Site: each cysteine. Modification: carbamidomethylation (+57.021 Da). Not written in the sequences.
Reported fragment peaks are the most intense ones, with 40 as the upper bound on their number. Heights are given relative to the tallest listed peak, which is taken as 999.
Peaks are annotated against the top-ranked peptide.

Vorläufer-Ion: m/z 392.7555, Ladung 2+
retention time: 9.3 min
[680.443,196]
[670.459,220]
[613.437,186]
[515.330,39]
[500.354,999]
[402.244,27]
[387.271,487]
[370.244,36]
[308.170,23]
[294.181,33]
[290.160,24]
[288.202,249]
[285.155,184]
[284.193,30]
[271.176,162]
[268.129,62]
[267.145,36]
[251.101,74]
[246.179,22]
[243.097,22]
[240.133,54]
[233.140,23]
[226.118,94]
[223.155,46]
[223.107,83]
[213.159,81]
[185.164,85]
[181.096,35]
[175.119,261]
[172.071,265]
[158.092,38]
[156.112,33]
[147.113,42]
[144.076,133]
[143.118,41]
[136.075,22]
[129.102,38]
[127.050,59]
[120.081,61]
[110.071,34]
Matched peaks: y4 = 500.35, y3 = 387.27, b2 = 172.07, y1 = 175.12, y2 = 288.20, y6 = 670.46, y5 = 613.44, b3 = 285.16, y2-NH3 = 271.18, a2 = 144.08, LV-CO internal = 185.16, LV internal = 213.16, b3-NH3 = 268.13, y1-NH3 = 158.09, y3-NH3 = 370.24, b3-H2O = 267.15
Call: NGLLVIR (confident, 99%)
Molecular formula: C35H65N11O9
Calculated mass: 783.4967 Da
Error: -0.3 ppm
Intensity explained: 75%
Bonds covered: 6 of 6
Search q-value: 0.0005
Order not shown by the fragments: none

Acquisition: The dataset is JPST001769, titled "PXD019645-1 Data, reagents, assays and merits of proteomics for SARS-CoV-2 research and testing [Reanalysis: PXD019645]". Digest: trypsin. Instrument used: Orbitrap Fusion Lumos.